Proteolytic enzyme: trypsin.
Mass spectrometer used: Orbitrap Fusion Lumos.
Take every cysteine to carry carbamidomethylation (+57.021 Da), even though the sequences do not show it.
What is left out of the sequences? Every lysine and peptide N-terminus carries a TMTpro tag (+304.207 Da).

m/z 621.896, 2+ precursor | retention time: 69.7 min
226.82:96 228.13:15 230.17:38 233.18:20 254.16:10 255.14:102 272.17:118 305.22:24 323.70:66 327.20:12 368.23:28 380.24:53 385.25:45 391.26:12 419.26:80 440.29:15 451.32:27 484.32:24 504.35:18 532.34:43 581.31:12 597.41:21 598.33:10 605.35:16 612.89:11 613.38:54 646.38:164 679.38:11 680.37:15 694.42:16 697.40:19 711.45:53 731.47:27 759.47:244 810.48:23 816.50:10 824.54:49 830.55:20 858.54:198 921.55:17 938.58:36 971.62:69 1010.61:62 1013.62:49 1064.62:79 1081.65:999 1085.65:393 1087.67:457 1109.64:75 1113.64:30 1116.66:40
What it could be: {"NINLVIPR": "99%"}
Chemical formula: C50[13C]7H100N14[15N]2O14 | Bond coverage: 6 of 7 | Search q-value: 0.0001 | Observed mass: 1241.777 Da | Order taken from the database: P7-R8
Assigned peaks: {"254.16": "y2-H2O", "255.14": "y2-NH3", "272.17": "y2", "305.22": "intact tag", "327.20": "internal NLV", "368.23": "y3-NH3", "385.25": "y3", "391.26": "a1", "419.26": "b1", "440.29": "internal INLV", "484.32": "y4", "504.35": "a2", "532.34": "b2", "597.41": "y5", "612.89": "precursor-H2O++", "613.38": "precursor-NH3++", "646.38": "b3", "694.42": "y6-NH3", "711.45": "y6", "731.47": "a4", "759.47": "b4", "824.54": "y7", "830.55": "a5", "858.54": "b5", "971.62": "b6"}